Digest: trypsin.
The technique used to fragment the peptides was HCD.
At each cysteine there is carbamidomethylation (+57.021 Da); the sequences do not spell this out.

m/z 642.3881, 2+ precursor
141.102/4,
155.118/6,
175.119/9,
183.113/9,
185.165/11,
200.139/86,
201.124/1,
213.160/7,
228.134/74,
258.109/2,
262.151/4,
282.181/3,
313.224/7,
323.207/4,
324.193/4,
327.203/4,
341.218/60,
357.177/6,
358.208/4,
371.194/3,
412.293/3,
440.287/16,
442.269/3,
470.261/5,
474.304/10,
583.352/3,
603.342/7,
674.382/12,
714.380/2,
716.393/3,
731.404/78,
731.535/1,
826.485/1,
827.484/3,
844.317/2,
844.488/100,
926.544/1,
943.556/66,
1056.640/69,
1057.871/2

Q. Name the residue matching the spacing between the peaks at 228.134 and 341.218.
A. Measured gap 113.084 versus residue mass 113.084: a match to leucine or isoleucine (L/I).

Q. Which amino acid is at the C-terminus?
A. It is arginine (R).

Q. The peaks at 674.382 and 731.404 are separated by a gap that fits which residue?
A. The match is glycine (G): gap 57.022, residue mass 57.021.

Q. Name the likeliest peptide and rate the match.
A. NILVIGAEVLSR - very strong, 99%

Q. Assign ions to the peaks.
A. y1 at 175.119, int. LS-H2O at 183.113, int. LV-CO at 185.165, a2 at 200.139, int. LS at 201.124, int. LV at 213.160, b2 at 228.134, int. GAE at 258.109, y2 at 262.151, a3 at 313.224, b3-H2O at 323.207, b3-NH3 at 324.193, b3 at 341.218, int. GAEV at 357.177, y3-NH3 at 358.208, int. IGAE at 371.194, a4 at 412.293, b4 at 440.287, y4 at 474.304, y5 at 603.342, y6 at 674.382, y7-NH3 at 714.380, y7 at 731.404, y8-H2O at 826.485, y8 at 844.488, y9 at 943.556, y10 at 1056.640